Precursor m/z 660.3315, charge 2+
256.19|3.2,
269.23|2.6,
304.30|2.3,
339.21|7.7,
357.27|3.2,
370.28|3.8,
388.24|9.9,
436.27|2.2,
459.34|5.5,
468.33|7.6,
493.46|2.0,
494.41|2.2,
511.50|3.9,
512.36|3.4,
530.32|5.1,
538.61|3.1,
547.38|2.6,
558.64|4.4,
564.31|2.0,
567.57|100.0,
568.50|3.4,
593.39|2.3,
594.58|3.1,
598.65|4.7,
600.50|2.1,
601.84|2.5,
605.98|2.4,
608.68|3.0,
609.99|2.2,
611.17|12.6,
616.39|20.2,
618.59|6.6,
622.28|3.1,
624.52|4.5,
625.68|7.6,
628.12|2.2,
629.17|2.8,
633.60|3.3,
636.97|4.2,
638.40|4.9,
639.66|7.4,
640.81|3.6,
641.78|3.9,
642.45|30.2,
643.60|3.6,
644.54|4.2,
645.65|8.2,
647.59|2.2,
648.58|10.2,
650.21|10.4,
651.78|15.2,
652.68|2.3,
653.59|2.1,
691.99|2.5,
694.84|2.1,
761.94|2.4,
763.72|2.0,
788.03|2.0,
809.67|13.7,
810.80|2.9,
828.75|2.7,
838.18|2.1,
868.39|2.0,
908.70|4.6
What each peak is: 594.58 is y6; 809.67 is y8; 908.70 is y9; 567.57 is y11^2; 611.17 is y12^2; 511.50 is b5; 598.65 is b6; 493.46 is b5-18; 494.41 is b5-17; 651.78 is prec-18^2; 810.80 is y8+i
Peptide call: VSPQVSQSASSSR
Est. probability: 0.99
Chemical formula: C52H90N18O22 | Calculated monoisotopic mass: 1318.6477 Da | Mass error: +0.6 ppm | Cleavages seen: 6 of 12 | Neutral mass: 1318.648 Da

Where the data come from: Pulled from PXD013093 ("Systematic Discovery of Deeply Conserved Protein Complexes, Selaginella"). The sample was taken from Selaginella moellendorffii. Recorded for this sample: run type: fraction series; material: green tissue; extract: native protein extract, size exclusion chromatography; fraction: SEC fraction 23. Proteolysis was carried out with trypsin. Which instrument? Orbitrap Fusion Lumos. The fragment scans are low resolution (about ±0.5 m/z).